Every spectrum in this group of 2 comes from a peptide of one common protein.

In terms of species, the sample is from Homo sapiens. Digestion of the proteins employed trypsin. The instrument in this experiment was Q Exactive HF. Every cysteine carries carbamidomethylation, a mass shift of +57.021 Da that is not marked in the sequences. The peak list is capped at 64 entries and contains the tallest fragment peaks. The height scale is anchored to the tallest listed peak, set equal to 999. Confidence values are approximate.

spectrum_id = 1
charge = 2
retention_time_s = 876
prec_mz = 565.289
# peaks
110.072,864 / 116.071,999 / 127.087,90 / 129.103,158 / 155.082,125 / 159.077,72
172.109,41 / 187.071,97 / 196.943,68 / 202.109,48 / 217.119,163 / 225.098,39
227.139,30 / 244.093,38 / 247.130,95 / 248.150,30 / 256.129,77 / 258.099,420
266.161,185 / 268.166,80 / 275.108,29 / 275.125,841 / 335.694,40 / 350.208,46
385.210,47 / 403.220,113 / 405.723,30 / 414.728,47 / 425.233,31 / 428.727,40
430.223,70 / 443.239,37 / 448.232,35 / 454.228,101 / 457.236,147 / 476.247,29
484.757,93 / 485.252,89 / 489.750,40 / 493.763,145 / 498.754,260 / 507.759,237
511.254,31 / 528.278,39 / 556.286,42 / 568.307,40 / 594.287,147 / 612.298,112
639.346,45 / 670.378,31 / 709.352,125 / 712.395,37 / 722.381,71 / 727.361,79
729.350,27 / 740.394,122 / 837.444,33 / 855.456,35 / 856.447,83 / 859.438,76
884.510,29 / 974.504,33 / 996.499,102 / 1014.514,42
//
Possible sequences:
1. HHKPGLGEGTP [very high]
Fragment annotation: y(1) (116.07), imm(H) (110.07), b(2) (275.13), b(10)-H2O²⁺ (498.75), b(10)²⁺ (507.76), internal HK (266.16), y(2) (217.12), b(9)²⁺ (457.24), y(8)-H2O (709.35), internal PG (155.08), b(3) (403.22), y(7)-H2O (612.30), b(10)-H2O (996.50), internal PGLGE (454.23), internal GE (187.07), a(2) (247.13), internal PG-CO (127.09), b(8) (856.45), internal PGL (268.17), y(8) (727.36), y(3)-H2O (256.13), internal GT (159.08), b(3)-H2O (385.21), p-H2O²⁺ (556.29), b(10) (1014.51), b(8)²⁺ (428.73), b(6)²⁺ (335.69), internal GEG (244.09), y(9) (855.46), b(9)-H2O²⁺ (448.23), y(9)-H2O (837.44), y(10)-H2O (974.50), b(6) (670.38), internal PGLGEG (511.25)

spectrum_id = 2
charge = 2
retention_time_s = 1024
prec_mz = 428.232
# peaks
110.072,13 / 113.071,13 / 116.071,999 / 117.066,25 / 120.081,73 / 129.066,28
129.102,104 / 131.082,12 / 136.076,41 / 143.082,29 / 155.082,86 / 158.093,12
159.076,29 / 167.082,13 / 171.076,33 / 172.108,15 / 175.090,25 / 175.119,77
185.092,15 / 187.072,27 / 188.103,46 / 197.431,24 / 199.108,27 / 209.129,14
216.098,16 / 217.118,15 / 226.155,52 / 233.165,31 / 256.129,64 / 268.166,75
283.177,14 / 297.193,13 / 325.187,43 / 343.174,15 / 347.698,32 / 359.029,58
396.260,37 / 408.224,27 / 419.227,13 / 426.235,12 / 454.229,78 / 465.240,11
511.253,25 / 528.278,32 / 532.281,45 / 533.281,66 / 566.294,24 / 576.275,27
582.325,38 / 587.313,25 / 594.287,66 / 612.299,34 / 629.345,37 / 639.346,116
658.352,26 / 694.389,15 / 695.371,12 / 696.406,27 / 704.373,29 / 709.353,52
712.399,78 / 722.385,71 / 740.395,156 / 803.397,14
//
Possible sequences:
1. KPGLGEGTP [very high]
Fragment annotation: y(1) (116.07), b(8) (740.40), b(7) (639.35), internal PG (155.08), internal PGLGE (454.23), a(8) (712.40), internal PGL (268.17), b(8)-H2O (722.39), y(3)-H2O (256.13), b(2) (226.16), y(8)-H2O (709.35), internal PGLG (325.19), b(6) (582.33), b(4) (396.26), y(7)-H2O (612.30), internal GT (159.08), internal GE (187.07), y(2)-H2O (199.11), internal PGLGEG (511.25), y(2) (217.12), b(2)-NH3 (209.13), b(3) (283.18), p-H2O²⁺ (419.23), internal GT-CO (131.08)

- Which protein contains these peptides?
  Protein S100-A9 (S100A9, P06702).

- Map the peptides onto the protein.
  HHKPGLGEGTP (104-114), KPGLGEGTP (106-114).

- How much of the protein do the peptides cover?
  10% of the protein: 11 of 114 residues.